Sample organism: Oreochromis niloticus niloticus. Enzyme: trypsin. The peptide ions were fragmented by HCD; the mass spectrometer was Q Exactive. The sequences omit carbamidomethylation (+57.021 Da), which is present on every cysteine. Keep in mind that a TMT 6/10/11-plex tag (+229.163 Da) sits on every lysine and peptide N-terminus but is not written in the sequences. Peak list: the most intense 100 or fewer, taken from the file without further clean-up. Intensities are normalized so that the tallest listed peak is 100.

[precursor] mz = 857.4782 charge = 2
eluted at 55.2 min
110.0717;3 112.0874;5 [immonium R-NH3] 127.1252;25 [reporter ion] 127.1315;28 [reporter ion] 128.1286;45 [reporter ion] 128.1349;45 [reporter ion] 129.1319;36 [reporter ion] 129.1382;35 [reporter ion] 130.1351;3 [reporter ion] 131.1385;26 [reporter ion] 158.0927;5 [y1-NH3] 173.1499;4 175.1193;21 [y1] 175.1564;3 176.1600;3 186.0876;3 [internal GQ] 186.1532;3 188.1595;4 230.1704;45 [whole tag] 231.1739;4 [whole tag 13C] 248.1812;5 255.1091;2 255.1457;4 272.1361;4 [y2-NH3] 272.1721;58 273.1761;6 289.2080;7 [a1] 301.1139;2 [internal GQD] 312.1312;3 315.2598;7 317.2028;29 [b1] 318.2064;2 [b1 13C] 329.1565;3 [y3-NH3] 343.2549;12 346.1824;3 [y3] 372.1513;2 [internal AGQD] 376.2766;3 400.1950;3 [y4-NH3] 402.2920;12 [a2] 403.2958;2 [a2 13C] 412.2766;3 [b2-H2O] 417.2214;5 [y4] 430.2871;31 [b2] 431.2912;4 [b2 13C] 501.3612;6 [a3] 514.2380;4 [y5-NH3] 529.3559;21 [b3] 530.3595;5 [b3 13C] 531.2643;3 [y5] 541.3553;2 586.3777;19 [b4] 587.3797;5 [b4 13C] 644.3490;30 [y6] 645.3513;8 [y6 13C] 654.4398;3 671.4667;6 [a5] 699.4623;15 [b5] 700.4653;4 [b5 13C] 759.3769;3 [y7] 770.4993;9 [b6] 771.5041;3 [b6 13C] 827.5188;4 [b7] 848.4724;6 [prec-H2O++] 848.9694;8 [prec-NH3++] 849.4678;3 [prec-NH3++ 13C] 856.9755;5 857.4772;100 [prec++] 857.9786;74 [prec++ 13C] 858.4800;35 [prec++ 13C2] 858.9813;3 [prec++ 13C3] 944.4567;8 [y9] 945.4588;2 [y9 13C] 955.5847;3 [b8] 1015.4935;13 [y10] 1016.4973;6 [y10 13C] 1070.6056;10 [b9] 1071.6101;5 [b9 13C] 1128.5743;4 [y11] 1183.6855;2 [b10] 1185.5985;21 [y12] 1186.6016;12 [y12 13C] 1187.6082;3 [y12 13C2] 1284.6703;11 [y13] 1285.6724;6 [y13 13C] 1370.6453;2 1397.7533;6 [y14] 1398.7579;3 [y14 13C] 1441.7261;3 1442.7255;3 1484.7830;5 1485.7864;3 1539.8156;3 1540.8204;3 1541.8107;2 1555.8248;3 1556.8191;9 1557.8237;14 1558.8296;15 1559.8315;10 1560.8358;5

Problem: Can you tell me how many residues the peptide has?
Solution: The peptide has 15 residues.

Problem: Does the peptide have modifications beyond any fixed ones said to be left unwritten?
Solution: None to report.

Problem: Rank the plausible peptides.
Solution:
- SLVGIAGQDLNAGNR 0.99

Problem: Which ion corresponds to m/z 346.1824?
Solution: At m/z 346.1824 the ion is y3, which denotes the last 3 residues (GNR), charge 1+.